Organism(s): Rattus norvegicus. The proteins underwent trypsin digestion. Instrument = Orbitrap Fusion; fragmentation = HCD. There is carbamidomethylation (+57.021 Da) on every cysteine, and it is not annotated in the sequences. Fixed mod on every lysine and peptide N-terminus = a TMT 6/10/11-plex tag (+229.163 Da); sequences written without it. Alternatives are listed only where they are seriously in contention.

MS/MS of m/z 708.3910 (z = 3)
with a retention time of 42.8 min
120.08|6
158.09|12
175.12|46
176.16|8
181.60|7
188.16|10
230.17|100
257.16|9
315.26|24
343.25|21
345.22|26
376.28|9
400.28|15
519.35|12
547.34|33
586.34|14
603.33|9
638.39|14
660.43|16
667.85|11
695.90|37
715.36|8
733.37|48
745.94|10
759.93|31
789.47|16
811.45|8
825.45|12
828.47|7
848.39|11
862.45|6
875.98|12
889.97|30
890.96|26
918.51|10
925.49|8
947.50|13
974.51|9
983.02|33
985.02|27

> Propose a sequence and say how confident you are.
LGFLEEKDQMEAVR
Estimated confidence: very strong, 99%
Alternatives: n/a

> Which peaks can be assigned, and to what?
F immonium at 120.08; y1-17 at 158.09; y1 at 175.12; intact tag at 230.17; y2-17 at 257.16; a1 at 315.26; b1 at 343.25; y3 at 345.22; b2 at 400.28; a3 at 519.35; b3 at 547.34; y8^2 at 603.33; b7^2 at 638.39; b4 at 660.43; y9^2 at 667.85; b8^2 at 695.90; y6-18 at 715.36; y6 at 733.37; b9^2 at 759.93; b5 at 789.47; b10^2 at 825.45; y7 at 848.39; y12^2 at 862.45; b11^2 at 889.97; y13^2 at 890.96; b6 at 918.51; b12^2 at 925.49

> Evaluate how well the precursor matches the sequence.
The theoretical m/z is 708.3906, which gives an error of +0.6 ppm.